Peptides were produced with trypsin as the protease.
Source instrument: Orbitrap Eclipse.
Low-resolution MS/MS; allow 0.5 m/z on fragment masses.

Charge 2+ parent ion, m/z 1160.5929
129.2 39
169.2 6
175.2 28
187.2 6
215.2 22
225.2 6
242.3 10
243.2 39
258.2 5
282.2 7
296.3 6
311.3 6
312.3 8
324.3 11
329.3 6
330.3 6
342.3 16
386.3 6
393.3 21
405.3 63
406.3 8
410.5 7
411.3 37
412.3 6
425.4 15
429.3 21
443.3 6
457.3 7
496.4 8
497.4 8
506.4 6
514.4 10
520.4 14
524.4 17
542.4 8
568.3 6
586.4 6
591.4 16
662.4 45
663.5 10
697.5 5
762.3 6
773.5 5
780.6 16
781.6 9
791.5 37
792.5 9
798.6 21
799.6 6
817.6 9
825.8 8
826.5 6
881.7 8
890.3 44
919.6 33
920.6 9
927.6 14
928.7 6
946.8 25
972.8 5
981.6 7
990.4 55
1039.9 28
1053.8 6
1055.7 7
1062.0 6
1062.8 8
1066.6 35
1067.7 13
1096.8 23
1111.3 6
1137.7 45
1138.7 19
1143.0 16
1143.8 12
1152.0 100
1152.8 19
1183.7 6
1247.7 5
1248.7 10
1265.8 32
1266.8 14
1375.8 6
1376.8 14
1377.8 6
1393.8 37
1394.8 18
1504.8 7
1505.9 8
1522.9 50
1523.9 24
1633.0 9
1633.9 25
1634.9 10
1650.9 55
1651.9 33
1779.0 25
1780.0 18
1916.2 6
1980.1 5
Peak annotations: 175.2 = y1, 405.3 = y3, 520.4 = y4, 591.4 = y5, 662.4 = y6, 791.5 = y7, 919.6 = y8, 1066.6 = y9, 1137.7 = y10, 1265.8 = y11, 1393.8 = y12, 697.5 = y12(2+), 1522.9 = y13, 1650.9 = y14, 1779.0 = y15, 890.3 = y15(2+), 946.8 = y16(2+), 990.4 = y17(2+), 1039.9 = y18(2+), 243.2 = b2, 342.3 = b3, 429.3 = b4, 542.4 = b5, 798.6 = b7, 927.6 = b8, 1055.7 = b9, 1183.7 = b10, 1916.2 = b17, 773.5 = y7-H2O, 1247.7 = y11-H2O, 1248.7 = y11-NH3, 1375.8 = y12-H2O, 1376.8 = y12-NH3, 1504.8 = y13-H2O, 1505.9 = y13-NH3, 1633.0 = y14-H2O, 1633.9 = y14-NH3, 225.2 = b2-H2O, 324.3 = b3-H2O, 411.3 = b4-H2O, 524.4 = b5-H2O, 780.6 = b7-H2O, 215.2 = a2, 1152.0 = precursor-H2O(2+), 406.3 = y3 13C, 663.5 = y6 13C, 792.5 = y7 13C, 799.6 = b7 13C, 920.6 = y8 13C, 928.7 = b8 13C, 1067.7 = y9 13C, 1138.7 = y10 13C, 1266.8 = y11 13C, 1377.8 = y12-NH3 13C, 1394.8 = y12 13C, 1523.9 = y13 13C, 1634.9 = y14-NH3 13C, 1651.9 = y14 13C, 1780.0 = y15 13C
Top hit: ELVSLKQEQQAFKEAADTER - 99%
Elemental formula: C99H162N28O36; Precursor error: +0.3 ppm; Bond coverage: 17 of 19; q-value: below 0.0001; Residues the ladder does not order: E1-L2, T18-E19